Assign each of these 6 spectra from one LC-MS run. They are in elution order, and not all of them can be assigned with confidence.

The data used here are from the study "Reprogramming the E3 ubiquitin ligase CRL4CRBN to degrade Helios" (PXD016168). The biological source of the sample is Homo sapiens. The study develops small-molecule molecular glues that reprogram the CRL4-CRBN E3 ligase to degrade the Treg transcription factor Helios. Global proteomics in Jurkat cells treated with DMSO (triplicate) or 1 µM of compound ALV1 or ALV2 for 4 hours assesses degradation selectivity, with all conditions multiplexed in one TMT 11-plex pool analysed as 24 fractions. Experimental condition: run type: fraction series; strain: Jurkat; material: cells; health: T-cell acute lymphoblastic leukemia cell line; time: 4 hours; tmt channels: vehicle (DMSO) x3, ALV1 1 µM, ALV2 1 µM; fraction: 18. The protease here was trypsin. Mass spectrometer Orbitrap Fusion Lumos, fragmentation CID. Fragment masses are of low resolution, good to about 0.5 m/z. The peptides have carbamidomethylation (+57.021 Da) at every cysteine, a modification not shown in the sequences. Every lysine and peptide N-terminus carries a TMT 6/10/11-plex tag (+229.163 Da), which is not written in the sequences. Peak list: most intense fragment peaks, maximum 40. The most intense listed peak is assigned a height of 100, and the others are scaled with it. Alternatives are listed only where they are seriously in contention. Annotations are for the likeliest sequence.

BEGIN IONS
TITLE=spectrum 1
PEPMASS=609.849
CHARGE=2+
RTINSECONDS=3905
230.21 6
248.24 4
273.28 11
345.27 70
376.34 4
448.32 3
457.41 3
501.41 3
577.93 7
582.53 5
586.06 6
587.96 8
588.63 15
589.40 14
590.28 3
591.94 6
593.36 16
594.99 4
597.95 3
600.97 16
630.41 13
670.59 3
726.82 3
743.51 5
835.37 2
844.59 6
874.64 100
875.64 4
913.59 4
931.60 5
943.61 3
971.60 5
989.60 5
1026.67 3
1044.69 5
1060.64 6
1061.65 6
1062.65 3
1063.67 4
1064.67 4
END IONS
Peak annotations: y8 874.64; b1 +N(+0.98) 345.27; b3 +GV 501.41; b4 +E 630.41; b5 +L 743.51; b6 +T 844.59; b7 +S 931.60; b8 +L 1044.69; b7-H2O 913.59; b8-H2O 1026.67; p-H2O²⁺ 600.97; y8 M+1 875.64
First choice: N(+0.98)GVELTSLR
Confidence: 0.99
Intensity explained: 59%
Bonds covered: 7 of 8
Neutral mass: 1217.683 Da

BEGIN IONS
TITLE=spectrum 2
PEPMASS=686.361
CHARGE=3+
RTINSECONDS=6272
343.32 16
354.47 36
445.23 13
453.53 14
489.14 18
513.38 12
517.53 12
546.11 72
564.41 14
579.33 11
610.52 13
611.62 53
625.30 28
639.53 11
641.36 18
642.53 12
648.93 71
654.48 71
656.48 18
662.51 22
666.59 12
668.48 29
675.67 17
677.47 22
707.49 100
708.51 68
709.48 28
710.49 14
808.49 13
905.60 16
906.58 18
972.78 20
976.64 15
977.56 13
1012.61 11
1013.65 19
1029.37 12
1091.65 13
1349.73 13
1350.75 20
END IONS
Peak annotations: y4 513.38; y5 +P 610.52; y6 +P 707.49; y6²⁺ 354.47; b6 905.60; b6²⁺ 453.53; b7 +A 976.64; b8²⁺ +G 517.53; b9²⁺ +G 546.11; b10²⁺ +M 611.62; b11 +Q 1349.73; b11²⁺ 675.67; b11-H2O²⁺ 666.59
First choice: GMYQPVAGGMQPPPLQR at M+1
Confidence: 0.85
Intensity explained: 38%
Bonds covered: 8 of 16
Neutral mass: 2056.061 Da (M+1 peak)

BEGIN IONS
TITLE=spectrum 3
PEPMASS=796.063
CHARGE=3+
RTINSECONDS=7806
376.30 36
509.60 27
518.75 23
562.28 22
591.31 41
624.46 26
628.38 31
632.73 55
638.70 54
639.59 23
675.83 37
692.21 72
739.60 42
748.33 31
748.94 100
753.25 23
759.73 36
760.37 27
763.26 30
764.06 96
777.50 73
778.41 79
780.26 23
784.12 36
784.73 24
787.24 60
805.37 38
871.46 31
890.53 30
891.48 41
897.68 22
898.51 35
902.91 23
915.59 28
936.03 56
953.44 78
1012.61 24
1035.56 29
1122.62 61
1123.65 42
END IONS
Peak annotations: y5 591.31; y6 +W 777.50; y7 +I 890.53; y10²⁺ +PYL 632.73; y11²⁺ +S 675.83; y15²⁺ 891.48; b7 1035.56; b8 +S 1122.62; b10²⁺ +PY 692.21; b11²⁺ +L 748.33; y6-NH3 760.37; b11-H2O²⁺ 739.60; b12²⁺ or b5 805.37; b8 M+1 1123.65
First choice: M(+15.99)LNSNTESPYLIWNNSTR at M+1
Confidence: 0.65
Close rivals: M(+15.99)LNSN(+0.98)TESPYLIWNNSTR (0.20); M(+15.99)LN(+0.98)SNTESPYLIWNNSTR (0.05)
Deamidation and a 13C precursor both add about 1 Da.
Neutral mass: 2385.167 Da (M+1 peak)

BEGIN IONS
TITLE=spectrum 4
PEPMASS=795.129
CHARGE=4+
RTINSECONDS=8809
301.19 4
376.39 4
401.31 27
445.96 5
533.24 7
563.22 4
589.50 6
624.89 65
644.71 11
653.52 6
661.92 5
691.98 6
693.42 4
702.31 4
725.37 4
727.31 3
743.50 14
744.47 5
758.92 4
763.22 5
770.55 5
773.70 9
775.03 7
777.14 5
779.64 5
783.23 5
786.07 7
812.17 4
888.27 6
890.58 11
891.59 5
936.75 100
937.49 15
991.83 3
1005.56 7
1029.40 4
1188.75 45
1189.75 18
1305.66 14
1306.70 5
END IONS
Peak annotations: y1 +K 376.39; y14²⁺ 936.75; y14³⁺ 624.89; b3 +ESS 533.24; b5 +PL 743.50; b6 +F 890.58; b7 +D 1005.56; b10 +DGQ 1305.66; b5 M+1 744.47; b6 M+1 891.59; b10 M+1 1306.70
First choice: ESSPLFDDGQPWGEETEDGIMHNK at M+1
Confidence: 0.85
Intensity explained: 50%
Bonds covered: 6 of 23
Neutral mass: 3176.487 Da (M+1 peak)

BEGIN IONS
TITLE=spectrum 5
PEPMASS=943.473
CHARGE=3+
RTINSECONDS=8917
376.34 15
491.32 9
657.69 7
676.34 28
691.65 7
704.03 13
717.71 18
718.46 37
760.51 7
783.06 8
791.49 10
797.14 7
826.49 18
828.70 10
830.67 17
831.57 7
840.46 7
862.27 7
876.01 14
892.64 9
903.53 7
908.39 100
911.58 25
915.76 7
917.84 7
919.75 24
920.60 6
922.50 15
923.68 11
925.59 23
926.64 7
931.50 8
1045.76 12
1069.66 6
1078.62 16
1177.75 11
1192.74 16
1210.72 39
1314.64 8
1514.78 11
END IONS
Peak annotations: y1 +K 376.34; y4 +EGE 691.65; y7 +EEE 1078.62; y8 +V 1177.75; y9 +H 1314.64; y11³⁺ +GV 491.32; y14²⁺ +ALE 892.64; b8 1045.76; b13 1514.78; b14²⁺ +H 826.49; b15²⁺ +V 876.01; b18²⁺ +EEE 1069.66; y12-H2O²⁺ 791.49; a7 903.53
First choice: MEN(+0.98)GVLGNALEGVHVEEEEGEK
Confidence: 0.40
Close rivals: MENGVLGN(+0.98)ALEGVHVEEEEGEK (0.40)
Positional isomers that this scan does not fully resolve.
Neutral mass: 2827.397 Da

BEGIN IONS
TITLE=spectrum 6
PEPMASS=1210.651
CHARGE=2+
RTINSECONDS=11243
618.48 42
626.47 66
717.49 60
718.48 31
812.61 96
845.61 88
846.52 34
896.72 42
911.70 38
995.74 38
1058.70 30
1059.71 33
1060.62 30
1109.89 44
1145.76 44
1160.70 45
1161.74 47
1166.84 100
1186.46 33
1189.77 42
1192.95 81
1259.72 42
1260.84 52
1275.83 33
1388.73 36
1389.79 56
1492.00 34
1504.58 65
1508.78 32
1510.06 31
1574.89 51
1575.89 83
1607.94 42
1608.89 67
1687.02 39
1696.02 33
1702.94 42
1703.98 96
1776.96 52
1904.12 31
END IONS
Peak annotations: y3 +YSK 626.47; y5 +SV 812.61; y6 +V 911.70; y7 +F 1058.70; y8 +S 1145.76; y9 +N 1259.72; y10 +E 1388.73; y11 +W 1574.89; y12 +Q 1702.94; b4 618.48; b5 +V 717.49; b6 +Q 845.61; b8 +WE 1160.70; b11 +NSF 1508.78; b12 +V 1607.94; b5 M+1 718.48; b6 M+1 846.52
First choice: SVTTVQWENSFVSVYSK at M+1
Confidence: 0.95
Intensity explained: 41%
Bonds covered: 10 of 16
Neutral mass: 2419.287 Da (M+1 peak)